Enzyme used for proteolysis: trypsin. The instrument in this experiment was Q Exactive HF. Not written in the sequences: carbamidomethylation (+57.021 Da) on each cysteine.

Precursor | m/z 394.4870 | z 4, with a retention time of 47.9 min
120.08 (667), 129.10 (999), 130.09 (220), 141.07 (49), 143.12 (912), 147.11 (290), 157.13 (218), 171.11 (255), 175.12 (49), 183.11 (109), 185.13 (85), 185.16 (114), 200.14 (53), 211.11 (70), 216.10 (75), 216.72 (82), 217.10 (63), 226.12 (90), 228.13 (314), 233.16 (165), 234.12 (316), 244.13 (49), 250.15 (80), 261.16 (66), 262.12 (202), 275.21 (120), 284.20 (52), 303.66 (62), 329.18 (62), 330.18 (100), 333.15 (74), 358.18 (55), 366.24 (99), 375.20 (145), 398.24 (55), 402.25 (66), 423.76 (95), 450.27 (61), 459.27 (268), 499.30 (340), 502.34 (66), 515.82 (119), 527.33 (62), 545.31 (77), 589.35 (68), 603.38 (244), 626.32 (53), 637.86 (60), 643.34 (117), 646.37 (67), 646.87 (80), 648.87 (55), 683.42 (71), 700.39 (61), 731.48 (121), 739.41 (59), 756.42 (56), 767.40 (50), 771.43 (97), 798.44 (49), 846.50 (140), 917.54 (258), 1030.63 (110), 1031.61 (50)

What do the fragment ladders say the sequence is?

The precursor at m/z 394.4870, charge 4+, has a neutral mass of 1573.919 Da.

Take water plus a proton (19.018) as the start and read the y series from the C-terminus:
y1 147.11: +128.09 = K
y2 275.21: +128.10 = K
y4 502.34: +227.13 = possibly A + R, or L/I + N, or Q + V
y5 603.38: +101.04 = T
y6 731.48: +128.10 = K
y7 846.50: +115.02 = D
y8 917.54: +71.04 = A
y9 1030.63: +113.09 = L/I
MH+ - last y ion: 544.30 = an unread stretch

b-ion ladder, read starting at the N-terminus, from a single proton (1.007):
b2 171.11: +170.10 = possibly A + V, or G + L/I
b3 284.20: +113.09 = L/I
b4 398.24: +114.04 = N
b5 545.31: +147.07 = F

Together the steps give <gap 170.10>LNFLADKT<gap 227.13>KK, with each open stretch written as its mass. L = Leu or Ile.

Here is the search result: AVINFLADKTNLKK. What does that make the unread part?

170.10: AV, 170.106 by calculation
227.13: NL, 227.127 by calculation
The whole peptide comes to 1573.919 Da, against 1573.919 measured.

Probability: 0.99
Peak assignments:
120.08: immonium F
129.10: y1-H2O
130.09: y1-NH3
143.12: a2
147.11: y1
157.13: internal LA-CO
171.11: b2
185.13: internal LA
200.14: internal IN-CO
216.10: internal TN
228.13: internal IN
233.16: internal FL-CO
234.12: internal NF-CO
244.13: internal DK
261.16: internal FL
262.12: internal NF
275.21: y2
284.20: b3
329.18: internal TNL
366.24: y6 2+
375.20: internal INF
398.24: b4
423.76: y7 2+
450.27: y8-H2O 2+
459.27: y8 2+
502.34: y4
515.82: y9 2+
545.31: b5
589.35: y10 2+
603.38: y5
637.86: y11-NH3 2+
646.37: y11 2+
646.87: y11 2+ iso1
731.48: y6
846.50: y7
917.54: y8
1030.63: y9